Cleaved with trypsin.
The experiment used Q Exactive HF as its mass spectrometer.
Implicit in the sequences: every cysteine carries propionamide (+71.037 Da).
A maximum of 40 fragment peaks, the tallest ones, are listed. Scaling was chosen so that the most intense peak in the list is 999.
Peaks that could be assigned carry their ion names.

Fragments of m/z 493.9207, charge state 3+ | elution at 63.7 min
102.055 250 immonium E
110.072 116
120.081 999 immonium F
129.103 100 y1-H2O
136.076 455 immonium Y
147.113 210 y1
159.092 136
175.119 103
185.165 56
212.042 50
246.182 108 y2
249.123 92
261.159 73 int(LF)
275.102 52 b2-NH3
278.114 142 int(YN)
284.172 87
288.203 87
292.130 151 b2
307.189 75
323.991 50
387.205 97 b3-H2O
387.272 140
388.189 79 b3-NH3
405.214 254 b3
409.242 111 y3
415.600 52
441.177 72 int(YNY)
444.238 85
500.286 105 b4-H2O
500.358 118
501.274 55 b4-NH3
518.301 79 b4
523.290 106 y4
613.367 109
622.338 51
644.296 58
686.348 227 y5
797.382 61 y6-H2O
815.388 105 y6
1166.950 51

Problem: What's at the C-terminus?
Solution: K, lysine.

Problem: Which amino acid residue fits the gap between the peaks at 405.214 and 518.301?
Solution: The separation is 113.087, consistent with leucine or isoleucine (L/I) at residue mass 113.084.

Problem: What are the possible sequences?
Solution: QYILFEYNYVK, 0.99

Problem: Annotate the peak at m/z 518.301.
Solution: For m/z 518.301, the assignment is b4: the first 4 residues (QYIL), charge 1+.